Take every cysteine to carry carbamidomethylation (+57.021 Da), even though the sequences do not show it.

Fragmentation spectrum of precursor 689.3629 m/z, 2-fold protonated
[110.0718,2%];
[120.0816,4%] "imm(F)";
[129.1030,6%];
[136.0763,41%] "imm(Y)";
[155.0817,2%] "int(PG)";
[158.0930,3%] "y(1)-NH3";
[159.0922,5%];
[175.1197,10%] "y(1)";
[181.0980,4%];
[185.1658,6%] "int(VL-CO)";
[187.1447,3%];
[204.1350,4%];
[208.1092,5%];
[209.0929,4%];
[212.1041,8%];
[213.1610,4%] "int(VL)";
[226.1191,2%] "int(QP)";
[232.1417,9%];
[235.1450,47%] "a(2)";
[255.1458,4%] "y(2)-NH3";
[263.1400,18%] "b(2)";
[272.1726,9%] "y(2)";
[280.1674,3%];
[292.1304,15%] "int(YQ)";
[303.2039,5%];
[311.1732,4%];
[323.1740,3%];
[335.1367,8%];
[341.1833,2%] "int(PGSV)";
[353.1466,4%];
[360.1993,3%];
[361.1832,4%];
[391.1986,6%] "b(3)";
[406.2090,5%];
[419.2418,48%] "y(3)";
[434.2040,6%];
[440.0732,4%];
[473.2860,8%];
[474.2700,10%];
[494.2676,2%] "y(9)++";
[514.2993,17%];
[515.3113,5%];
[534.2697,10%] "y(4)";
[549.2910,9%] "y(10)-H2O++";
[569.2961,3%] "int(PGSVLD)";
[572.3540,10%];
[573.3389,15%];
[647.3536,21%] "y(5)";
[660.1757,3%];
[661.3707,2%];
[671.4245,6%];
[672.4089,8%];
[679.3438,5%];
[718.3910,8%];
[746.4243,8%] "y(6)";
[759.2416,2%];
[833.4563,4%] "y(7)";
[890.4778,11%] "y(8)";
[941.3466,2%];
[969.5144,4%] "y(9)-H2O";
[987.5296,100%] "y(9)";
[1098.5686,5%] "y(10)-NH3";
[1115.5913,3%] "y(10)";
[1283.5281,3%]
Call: VYQPGSVLDFPR (secure, 99%)
Mods: none; Chemical formula: C64H96N16O18; Matched intensity: 66%; Bonds covered: 10 of 11; From protein: Guanine nucleotide-binding protein-like 1 (GNL1, P36915); Residues: 120-131; Species: Homo sapiens; Precursor neutral mass: 1376.711 Da; Stretches of unproven order: V1-Y2

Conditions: Sample origin: Homo sapiens. The fragments were produced by HCD.